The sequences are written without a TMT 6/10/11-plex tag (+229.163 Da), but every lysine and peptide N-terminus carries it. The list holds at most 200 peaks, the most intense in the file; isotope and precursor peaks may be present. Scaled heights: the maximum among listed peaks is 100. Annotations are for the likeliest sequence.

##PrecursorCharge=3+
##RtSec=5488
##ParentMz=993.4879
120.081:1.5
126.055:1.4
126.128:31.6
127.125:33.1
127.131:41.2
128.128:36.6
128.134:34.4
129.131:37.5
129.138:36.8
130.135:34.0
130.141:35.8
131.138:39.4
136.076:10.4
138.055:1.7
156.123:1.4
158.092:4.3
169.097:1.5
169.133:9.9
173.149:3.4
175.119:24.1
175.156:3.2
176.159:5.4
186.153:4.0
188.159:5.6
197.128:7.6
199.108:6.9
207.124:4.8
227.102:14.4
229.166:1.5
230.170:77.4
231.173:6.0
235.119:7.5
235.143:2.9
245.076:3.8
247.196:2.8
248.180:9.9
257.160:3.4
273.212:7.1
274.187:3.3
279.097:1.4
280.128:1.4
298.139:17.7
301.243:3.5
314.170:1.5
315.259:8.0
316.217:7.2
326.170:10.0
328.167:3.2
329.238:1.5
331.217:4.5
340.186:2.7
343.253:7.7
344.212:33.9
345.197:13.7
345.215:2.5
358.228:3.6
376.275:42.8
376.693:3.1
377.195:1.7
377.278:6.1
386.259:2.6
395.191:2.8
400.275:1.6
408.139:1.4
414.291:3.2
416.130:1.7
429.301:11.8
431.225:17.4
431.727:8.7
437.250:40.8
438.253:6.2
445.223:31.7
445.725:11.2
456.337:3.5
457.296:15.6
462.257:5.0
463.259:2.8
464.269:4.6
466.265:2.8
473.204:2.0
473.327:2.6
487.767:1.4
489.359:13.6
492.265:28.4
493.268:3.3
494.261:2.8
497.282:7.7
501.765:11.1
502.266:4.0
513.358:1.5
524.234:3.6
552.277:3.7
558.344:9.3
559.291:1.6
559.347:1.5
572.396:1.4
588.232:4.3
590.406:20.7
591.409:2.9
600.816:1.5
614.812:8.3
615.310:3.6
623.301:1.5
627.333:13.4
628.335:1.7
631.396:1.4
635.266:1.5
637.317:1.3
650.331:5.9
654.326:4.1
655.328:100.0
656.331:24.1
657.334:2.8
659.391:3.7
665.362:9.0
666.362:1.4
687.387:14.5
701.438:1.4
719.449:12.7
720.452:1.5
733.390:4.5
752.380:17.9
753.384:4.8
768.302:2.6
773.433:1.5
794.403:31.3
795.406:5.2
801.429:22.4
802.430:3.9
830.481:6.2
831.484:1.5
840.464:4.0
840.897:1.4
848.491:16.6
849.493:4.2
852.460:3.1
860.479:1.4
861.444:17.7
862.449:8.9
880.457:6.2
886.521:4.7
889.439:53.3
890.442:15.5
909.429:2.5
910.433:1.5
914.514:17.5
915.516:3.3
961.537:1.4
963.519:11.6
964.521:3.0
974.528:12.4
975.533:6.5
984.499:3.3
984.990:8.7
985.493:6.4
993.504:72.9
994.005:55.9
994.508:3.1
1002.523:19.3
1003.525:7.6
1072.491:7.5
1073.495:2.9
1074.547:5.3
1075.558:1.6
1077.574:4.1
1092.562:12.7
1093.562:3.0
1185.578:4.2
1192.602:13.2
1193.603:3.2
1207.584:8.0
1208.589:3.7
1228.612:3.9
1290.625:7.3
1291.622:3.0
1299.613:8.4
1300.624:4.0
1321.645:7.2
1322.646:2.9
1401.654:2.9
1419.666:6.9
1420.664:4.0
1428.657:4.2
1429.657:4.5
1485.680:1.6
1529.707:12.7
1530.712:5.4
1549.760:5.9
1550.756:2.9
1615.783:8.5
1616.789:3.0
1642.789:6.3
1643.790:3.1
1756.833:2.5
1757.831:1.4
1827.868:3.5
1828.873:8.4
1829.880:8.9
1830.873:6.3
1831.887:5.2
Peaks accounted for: 376.28 = y1 +K, 489.36 = y2 +I, 590.41 = y3 +T, 719.45 = y4 +E, 848.49 = y5 +E, 963.52 = y6 +D, 1092.56 = y7 +E, 1207.58 = y8 +D, 345.20 = b1 +D, 492.27 = b2 +F, 655.33 = b3 +Y, 752.38 = b4 +P, 889.44 = b5 +H, 445.22 = b5++, 1002.52 = b6 +L, 501.77 = b6++, 1228.61 = b8 +PE, 614.81 = b8++, 650.33 = b9++ +A, 572.40 = y3-H2O, 701.44 = y4-H2O, 830.48 = y5-H2O, 1074.55 = y7-H2O, 1290.63 = y9-CH4SO, 1419.67 = y10-CH4SO, 1615.78 = y12-CH4SO, 637.32 = b3-H2O, 464.27 = a2, 627.33 = a3, 861.44 = a5, 974.53 = a6, 280.13 = int PEA-H2O, 298.14 = int PEA, 326.17 = int PVE, 340.19 = int LPE, 395.19 = int PEAP, 473.20 = int PVEM[+15.9949], 494.26 = int PEAPV, 588.23 = int PVEM[+15.9949]D, 623.30 = int PEAPVE, 120.08 = imm(F), 136.08 = imm(Y), 230.17 = whole tag, 126.13 = tag reporter, 127.13 = tag reporter, 127.13 = tag reporter, 128.13 = tag reporter, 128.13 = tag reporter, 129.13 = tag reporter, 129.14 = tag reporter, 130.14 = tag reporter, 130.14 = tag reporter, 131.14 = tag reporter, 231.17 = whole tag 13C, 377.28 = y1 13C, 445.73 = b5++ 13C, 493.27 = b2 13C, 502.27 = b6++ 13C, 591.41 = y3 13C, 615.31 = b8++ 13C, 628.34 = a3 13C, 656.33 = b3 13C, 657.33 = b3 13C2, 720.45 = y4 13C, 753.38 = b4 13C, 831.48 = y5-H2O 13C, 849.49 = y5 13C, 862.45 = a5 13C, 890.44 = b5 13C, 964.52 = y6 13C, 975.53 = a6 13C, 1003.53 = b6 13C, 1075.56 = y7-H2O 13C, 1093.56 = y7 13C, 1208.59 = y8 13C, 1291.62 = y9-CH4SO 13C, 1420.66 = y10-CH4SO 13C, 1616.79 = y12-CH4SO 13C
Likeliest peptide: DFYPHLPEAPVEM[+15.9949]DEDEETIK
Estimated confidence: 0.99
Mods: oxidation on M13
Molecular formula: C127[13C]8H202N26[15N]2O45S
Monoisotopic mass: 2977.4309 Da
Precursor mass error: +3.7 ppm
Cleavages seen: 16 of 20
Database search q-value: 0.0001
Source protein: Menage a trois, isoform A (metro, A1Z8G0)
Location: 120-140
Residues whose order the peaks leave open: P7-E8, P10-M13
Probably mixed in: NITENIYDEIDYVR [z=2] - 175.12 = y1, 274.19 = y2, 437.25 = y3, 457.30 = b2, 552.28 = y4, 558.34 = b3, 665.36 = y5, 687.39 = b4, 794.40 = y6, 801.43 = b5, 909.43 = y7, 914.51 = b6, 1072.49 = y8, 1077.57 = b7, 1185.58 = y9, 1192.60 = b8, 1299.61 = y10, 1321.65 = b9, 1428.66 = y11, 1529.71 = y12, 1549.76 = b11, 1642.79 = y13

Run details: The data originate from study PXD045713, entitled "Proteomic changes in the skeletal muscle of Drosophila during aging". The sample originates from Drosophila melanogaster. The sample: run type: fraction series; strain: w1118; material: thorax (skeletal muscle), male; mixed conditions: age 1 week and 8 weeks; fraction: 6. Digestion of the proteins employed trypsin. Instrument used: Orbitrap Fusion. Fragmentation used: HCD.